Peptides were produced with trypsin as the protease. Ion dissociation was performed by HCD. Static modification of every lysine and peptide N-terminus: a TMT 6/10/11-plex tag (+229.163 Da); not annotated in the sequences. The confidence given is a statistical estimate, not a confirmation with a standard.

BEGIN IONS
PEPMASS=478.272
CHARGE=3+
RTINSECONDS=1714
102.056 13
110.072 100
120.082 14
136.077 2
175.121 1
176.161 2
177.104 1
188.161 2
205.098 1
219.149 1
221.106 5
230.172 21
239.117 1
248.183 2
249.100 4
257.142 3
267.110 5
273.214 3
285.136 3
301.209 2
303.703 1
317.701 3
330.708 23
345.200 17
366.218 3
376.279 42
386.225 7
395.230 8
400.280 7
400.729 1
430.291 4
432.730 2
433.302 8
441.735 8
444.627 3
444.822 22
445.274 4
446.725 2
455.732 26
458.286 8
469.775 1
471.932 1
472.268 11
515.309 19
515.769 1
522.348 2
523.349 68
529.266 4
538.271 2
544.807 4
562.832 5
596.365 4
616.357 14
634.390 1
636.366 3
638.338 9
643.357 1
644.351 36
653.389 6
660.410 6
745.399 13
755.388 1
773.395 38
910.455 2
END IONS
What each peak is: 376.279 = y1 | 523.349 = y2 | 660.410 = y3 | 330.708 = y3(2+) | 395.230 = y4(2+) | 544.807 = y7(2+) | 345.200 = b1 | 458.286 = b2 | 515.309 = b3 | 644.351 = b4 | 773.395 = b5 | 910.455 = b6 | 455.732 = b6(2+) | 529.266 = b7(2+) | 386.225 = y4-18(2+) | 755.388 = b5-18 | 446.725 = b6-18(2+) | 430.291 = a2 | 616.357 = a4 | 745.399 = a5 | 472.268 = precursor-18(3+) | 239.117 = int. EH-28 | 249.100 = int. EH-18 | 257.142 = int. HF-28 | 267.110 = int. EH | 285.136 = int. HF | 102.056 = Imm-E | 110.072 = Imm-H | 120.082 = Imm-F | 230.172 = intact tag
Likeliest peptide: DLGEEHFK
Reliability: 0.99
Modified residues: only the fixed ones
Monoisotopic mass: 1431.7764 Da
Explained intensity: 81%
Bonds covered: 7 of 7
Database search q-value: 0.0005
Observed mass: 1431.794 Da
Order not shown by the fragments: none